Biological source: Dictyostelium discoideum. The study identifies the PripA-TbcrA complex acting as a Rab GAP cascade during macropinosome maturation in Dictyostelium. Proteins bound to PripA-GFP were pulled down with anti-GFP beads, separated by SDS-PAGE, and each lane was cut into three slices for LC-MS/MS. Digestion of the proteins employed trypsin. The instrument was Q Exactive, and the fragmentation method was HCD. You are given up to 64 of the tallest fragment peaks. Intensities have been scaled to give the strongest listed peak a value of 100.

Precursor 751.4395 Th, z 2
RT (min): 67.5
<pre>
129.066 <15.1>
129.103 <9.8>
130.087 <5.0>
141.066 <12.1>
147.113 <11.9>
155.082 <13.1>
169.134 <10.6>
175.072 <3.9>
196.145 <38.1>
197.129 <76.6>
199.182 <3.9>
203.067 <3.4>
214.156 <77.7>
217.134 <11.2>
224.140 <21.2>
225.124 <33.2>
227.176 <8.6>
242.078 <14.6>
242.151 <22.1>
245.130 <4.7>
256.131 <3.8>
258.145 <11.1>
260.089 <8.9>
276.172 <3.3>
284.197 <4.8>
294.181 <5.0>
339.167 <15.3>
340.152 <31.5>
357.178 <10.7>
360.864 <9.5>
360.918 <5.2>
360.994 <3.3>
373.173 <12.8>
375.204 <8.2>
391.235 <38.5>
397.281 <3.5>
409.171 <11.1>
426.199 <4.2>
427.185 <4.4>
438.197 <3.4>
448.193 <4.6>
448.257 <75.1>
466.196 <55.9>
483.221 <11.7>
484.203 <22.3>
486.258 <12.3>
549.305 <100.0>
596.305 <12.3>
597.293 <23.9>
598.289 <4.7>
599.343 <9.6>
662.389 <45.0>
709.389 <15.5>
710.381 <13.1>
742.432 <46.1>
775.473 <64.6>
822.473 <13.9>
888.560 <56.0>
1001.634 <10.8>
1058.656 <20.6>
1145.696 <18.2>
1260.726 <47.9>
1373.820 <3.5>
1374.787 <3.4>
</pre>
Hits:
* QLDSGLILITGPFK | firm
Mods: none | Formula: C70H116N16O20 | Calculated monoisotopic mass: 1500.8552 Da | Precursor mass error: +6.2 ppm | Intensity explained: 78% | Cleavages seen: 12 of 13 | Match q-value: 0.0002 | Order not shown by the fragments: Q1-L2
Assignments:
y1-H2O+	129.103
y1-NH3+	130.087
y1+	147.113
int(GP)	155.082
int(DS-CO)	175.072
int(LI-CO)	199.182
int(DS)	203.067
a2+	214.156
int(PF-CO)	217.134
b2-H2O+	224.140
b2-NH3+	225.124
int(LI)	227.176
int(DSG-H2O)	242.078
b2+	242.151
int(PF)	245.130
int(TGP)	256.131
int(SGL)	258.145
int(DSG)	260.089
y2-H2O+	276.172
int(GLI)	284.197
y2+	294.181
b3-H2O+	339.167
b3-NH3+	340.152
b3+	357.178
int(LDSG)	373.173
y3+	391.235
int(GLIL)	397.281
b4-H2O+	426.199
b4-NH3+	427.185
y4+	448.257
b5-H2O+	483.221
b5-NH3+	484.203
y5+	549.305
b6-H2O+	596.305
b6-NH3+	597.293
y6+	662.389
b7-H2O+	709.389
b7-NH3+	710.381
prec-H2O++	742.432
y7+	775.473
b8-H2O+	822.473
y8+	888.560
y9+	1001.634
y10+	1058.656
y11+	1145.696
y12+	1260.726